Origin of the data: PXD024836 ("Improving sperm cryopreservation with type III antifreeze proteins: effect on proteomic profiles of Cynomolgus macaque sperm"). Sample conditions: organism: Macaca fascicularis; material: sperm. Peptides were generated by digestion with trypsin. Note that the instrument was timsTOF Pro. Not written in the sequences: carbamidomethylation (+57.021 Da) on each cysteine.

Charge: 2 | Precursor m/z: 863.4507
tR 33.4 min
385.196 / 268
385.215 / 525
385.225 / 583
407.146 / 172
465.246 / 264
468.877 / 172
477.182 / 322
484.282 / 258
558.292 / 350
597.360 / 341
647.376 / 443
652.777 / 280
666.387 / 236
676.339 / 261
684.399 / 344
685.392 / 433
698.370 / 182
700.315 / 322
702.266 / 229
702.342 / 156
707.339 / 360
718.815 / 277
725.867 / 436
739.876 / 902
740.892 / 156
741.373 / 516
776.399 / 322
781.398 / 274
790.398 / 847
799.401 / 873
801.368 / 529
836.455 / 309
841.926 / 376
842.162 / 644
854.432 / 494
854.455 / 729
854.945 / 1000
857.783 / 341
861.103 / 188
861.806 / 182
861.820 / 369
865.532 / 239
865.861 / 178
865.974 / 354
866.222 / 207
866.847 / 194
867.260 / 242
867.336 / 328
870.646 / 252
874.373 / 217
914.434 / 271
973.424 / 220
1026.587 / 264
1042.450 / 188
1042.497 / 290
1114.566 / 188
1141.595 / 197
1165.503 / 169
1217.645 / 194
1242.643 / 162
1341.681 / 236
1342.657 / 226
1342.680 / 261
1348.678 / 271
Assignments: y4 (484.282), y5 +L (597.360), y6 +S (684.399), y9 +TLQ (1026.587), y10 +D (1141.595), b3 +LRD (385.215), b6 +AED (700.315), b7 +T (801.368), b8 +L (914.434), b9 +Q (1042.497), b11 +SL (1242.643), b12 +V (1341.681), b13^2+ +H (739.876), b14^2+ +T (790.398), y6-H2O (666.387), b14-H2O^2+ (781.398), precursor-H2O^2+ (854.455), precursor-NH3^2+ (854.945), b12 13C (1342.680)
Candidate: LRDAEDTLQSLVHTK
Estimated confidence: very high
PTMs: none
Formula: C73H124N22O26
Monoisotopic mass: 1724.9057 Da
Mass error: -10.9 ppm
Explained intensity: 37%
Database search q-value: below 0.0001
Measured neutral mass: 1724.887 Da
Order not shown by the fragments: L1-D3, A4-E5